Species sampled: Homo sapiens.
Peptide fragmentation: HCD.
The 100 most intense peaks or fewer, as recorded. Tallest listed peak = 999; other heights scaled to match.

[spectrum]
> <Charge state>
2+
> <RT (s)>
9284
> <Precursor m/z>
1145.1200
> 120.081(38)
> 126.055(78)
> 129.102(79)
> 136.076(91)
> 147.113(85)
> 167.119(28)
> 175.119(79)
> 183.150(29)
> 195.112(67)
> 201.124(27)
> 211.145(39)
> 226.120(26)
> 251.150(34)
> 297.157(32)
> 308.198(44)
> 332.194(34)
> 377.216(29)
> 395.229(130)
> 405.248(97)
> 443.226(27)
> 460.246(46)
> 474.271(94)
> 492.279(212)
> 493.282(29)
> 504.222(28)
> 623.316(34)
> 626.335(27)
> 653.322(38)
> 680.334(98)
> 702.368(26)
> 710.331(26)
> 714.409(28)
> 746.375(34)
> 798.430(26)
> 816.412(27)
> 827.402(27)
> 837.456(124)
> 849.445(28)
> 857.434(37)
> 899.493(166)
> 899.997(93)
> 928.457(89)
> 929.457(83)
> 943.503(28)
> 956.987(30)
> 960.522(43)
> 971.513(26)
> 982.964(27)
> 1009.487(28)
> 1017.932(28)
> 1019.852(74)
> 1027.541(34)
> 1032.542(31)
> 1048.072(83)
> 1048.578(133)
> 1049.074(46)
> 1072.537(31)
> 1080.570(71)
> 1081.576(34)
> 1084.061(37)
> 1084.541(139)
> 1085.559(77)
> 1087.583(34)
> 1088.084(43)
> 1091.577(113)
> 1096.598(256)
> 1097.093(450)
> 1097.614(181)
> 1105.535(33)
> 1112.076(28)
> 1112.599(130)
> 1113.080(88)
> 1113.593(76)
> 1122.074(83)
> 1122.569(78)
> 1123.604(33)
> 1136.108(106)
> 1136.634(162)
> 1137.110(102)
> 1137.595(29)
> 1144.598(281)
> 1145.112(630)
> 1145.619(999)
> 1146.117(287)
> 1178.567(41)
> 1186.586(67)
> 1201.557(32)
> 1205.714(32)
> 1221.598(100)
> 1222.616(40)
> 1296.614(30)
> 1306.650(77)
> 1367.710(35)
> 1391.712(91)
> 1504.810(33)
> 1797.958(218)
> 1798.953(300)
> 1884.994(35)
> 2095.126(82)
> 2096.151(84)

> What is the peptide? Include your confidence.
PPPLSPPVLGLHGVTFGYQGQK (very high, 99%)

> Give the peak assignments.
147.113 = y1 | 332.194 = y3 | 460.246 = y4 | 623.316 = y5 | 680.334 = y6 | 827.402 = y7 | 928.457 = y8 | 1084.541 = y10 | 1221.598 = y11 | 1391.712 = y13 | 1504.810 = y14 | 1797.958 = y17 | 899.493 = y17(2+) | 1884.994 = y18 | 2095.126 = y20 | 1048.072 = y20(2+) | 1096.598 = y21(2+) | 195.112 = b2 | 405.248 = b4 | 492.279 = b5 | 1205.714 = b12 | 129.102 = y1-H2O | 443.226 = y4-NH3 | 1087.583 = y21-H2O(2+) | 474.271 = b5-H2O | 167.119 = a2 | 1136.108 = parent-H2O(2+) | 308.198 = PPL internal | 395.229 = PPLS internal | 120.081 = imm F | 136.076 = imm Y | 493.282 = b5+i | 899.997 = y17(2+)+i | 929.457 = y8+i | 1048.578 = y20(2+)+i | 1049.074 = y20(2+)+2i | 1088.084 = y21-H2O(2+)+i | 1097.093 = y21(2+)+i | 1798.953 = y17+i

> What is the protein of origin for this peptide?
ATP-binding cassette sub-family F member 1 (ABCF1, Q8NE71), residues 617 to 638.